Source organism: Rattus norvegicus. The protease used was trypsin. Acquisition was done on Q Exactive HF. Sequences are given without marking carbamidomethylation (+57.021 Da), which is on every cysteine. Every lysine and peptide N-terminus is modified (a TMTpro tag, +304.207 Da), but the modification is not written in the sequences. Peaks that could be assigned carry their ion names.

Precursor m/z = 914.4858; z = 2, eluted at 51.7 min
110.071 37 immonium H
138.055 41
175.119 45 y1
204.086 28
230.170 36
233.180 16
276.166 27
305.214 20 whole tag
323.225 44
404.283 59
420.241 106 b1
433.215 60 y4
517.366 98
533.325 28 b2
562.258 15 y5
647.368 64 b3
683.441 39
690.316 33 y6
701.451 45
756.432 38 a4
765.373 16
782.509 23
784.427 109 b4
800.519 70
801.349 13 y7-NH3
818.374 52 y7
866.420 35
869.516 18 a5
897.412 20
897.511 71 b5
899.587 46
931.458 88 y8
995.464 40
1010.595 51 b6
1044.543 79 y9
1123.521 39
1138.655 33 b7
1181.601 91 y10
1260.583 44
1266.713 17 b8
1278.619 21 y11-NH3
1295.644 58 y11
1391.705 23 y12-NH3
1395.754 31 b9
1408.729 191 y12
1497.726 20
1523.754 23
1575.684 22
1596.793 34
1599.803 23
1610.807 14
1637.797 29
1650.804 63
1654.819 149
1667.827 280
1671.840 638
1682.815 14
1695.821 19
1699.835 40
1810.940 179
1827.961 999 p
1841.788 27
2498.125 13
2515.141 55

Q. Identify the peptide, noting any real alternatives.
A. DLNHLLQQESGNR (99%)

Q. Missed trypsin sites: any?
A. Zero missed sites.

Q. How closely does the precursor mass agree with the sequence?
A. With a calculated m/z of 914.4853, the error comes to +0.6 ppm.